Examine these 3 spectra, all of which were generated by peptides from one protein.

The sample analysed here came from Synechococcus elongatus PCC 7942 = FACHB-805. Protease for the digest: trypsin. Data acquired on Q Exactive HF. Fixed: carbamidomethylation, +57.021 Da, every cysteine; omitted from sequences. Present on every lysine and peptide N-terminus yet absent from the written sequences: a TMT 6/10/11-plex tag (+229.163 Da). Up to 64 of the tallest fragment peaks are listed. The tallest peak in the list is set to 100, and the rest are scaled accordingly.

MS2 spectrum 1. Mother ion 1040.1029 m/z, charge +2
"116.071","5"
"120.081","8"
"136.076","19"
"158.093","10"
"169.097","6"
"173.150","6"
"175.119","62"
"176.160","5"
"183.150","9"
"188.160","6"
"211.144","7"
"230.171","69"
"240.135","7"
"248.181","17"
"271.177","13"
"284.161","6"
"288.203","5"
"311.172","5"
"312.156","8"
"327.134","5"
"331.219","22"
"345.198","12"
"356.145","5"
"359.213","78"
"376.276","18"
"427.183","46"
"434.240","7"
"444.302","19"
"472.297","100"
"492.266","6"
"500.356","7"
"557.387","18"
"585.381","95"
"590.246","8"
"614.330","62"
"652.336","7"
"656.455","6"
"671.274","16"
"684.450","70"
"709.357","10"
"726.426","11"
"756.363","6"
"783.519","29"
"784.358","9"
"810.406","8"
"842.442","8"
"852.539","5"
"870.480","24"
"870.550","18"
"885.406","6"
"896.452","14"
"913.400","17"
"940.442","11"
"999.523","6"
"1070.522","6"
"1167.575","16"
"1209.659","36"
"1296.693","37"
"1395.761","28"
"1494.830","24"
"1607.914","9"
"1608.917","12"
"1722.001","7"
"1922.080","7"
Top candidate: ELIVVSPIEGSPAAAAGIR - confident
Assigned peaks: y1 (175.119), y2 (288.203), y8 (726.426), y10 (870.480), y11 (999.523), y13 (1209.659), y14 (1296.693), y15 (1395.761), y16 (1494.830), y17 (1607.914), b1 (359.213), b2 (472.297), b3 (585.381), b4 (684.450), b5 (783.519), b6 (870.550), y1-NH3 (158.093), y2-NH3 (271.177), b6-H2O (852.539), a1 (331.219), a2 (444.302), a3 (557.387), a4 (656.455), int. PA (169.097), int. PI-CO (183.150), int. PI (211.144), int. PAA (240.135), int. VSP (284.161), int. PAAA (311.172), intact tag (230.171), y17 13C (1608.917)

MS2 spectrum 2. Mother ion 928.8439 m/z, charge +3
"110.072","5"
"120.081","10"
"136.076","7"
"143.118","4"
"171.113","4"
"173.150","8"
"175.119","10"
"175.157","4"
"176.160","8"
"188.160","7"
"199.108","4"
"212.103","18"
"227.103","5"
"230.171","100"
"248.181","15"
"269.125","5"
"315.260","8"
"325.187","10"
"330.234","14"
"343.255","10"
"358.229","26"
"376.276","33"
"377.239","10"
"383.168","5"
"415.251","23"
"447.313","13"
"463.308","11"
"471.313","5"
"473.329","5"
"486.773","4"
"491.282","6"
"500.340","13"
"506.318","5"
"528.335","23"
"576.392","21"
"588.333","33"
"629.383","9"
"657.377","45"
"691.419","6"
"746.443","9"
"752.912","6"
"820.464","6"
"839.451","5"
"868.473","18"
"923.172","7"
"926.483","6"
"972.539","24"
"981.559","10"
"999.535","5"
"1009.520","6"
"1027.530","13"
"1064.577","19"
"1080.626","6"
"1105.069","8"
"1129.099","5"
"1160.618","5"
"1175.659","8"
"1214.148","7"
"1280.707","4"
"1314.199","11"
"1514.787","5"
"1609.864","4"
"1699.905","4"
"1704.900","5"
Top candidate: QGIEPNIVAELTDAQREDLSK - confident
Assigned peaks: y1 (376.276), y2 (463.308), y3 (576.392), y4 (691.419), y5 (820.464), y8 (1175.659), y8²⁺ (588.333), y11²⁺ (752.912), y13 (1704.900), y17²⁺ (1064.577), y18²⁺ (1129.099), y20²⁺ (1214.148), b1 (358.229), b2 (415.251), b3 (528.335), b4 (657.377), b6 (868.473), b7 (981.559), b8 (1080.626), b10 (1280.707), b13 (1609.864), b18²⁺ (1105.069), a1 (330.234), a3 (500.340), a4 (629.383), p-NH3³⁺ (923.172), int. GI-CO (143.118), int. GI (171.113), int. EP-CO (199.108), int. PN (212.103), int. EP (227.103), int. PNI (325.187), intact tag (230.171)

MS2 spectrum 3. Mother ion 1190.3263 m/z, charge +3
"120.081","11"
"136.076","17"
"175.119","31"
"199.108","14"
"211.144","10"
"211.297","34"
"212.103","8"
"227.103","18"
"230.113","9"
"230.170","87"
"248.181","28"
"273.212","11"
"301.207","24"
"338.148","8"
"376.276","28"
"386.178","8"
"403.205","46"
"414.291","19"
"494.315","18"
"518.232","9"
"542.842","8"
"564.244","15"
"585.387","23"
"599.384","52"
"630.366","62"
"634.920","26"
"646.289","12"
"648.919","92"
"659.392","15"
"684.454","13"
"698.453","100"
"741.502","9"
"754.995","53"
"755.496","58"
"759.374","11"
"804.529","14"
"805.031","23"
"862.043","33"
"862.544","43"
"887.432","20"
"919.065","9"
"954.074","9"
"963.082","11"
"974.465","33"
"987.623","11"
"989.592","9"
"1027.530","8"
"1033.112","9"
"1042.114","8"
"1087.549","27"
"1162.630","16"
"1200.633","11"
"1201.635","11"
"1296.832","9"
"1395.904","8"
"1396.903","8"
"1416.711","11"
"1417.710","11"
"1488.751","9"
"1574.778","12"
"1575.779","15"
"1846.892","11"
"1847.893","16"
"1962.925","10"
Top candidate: ALTDKPLVVLVDGGSASASEILSGALQDNNR - confident
Assigned peaks: y1 (175.119), y3 (403.205), y4 (518.232), y5 (646.289), y6 (759.374), y8 (887.432), y9 (974.465), y10 (1087.549), y11 (1200.633), y13 (1416.711), y15 (1574.778), y19 (1846.892), b1 (301.207), b2 (414.291), b4 (630.366), b5 (987.623), b5²⁺ (494.315), b6²⁺ (542.842), b7²⁺ (599.384), b8 (1296.832), b8²⁺ (648.919), b9 (1395.904), b9²⁺ (698.453), b10²⁺ (754.995), b11²⁺ (804.529), b12²⁺ (862.043), b14²⁺ (919.065), y3-NH3 (386.178), b15-NH3²⁺ (954.074), b16-NH3²⁺ (989.592), a1 (273.212), int. PL (211.144), int. ASA-H2O (212.103), int. ASA (230.113), intact tag (230.170), b10²⁺ 13C (755.496), b11²⁺ 13C (805.031), b12²⁺ 13C (862.544), y11 13C (1201.635), b9 13C (1396.903), y13 13C (1417.710), y15 13C (1575.779), y19 13C (1847.893)

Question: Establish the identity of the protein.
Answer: Carboxyl-terminal-processing protease (Synpcc7942_0712, Q31QC5).

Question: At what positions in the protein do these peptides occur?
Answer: ELIVVSPIEGSPAAAAGIR (135-153), ALTDKPLVVLVDGGSASASEILSGALQDNNR (301-331), QGIEPNIVAELTDAQREDLSK (375-395).

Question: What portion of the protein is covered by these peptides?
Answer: The peptides include 71 of the 425 residues of the protein (17%).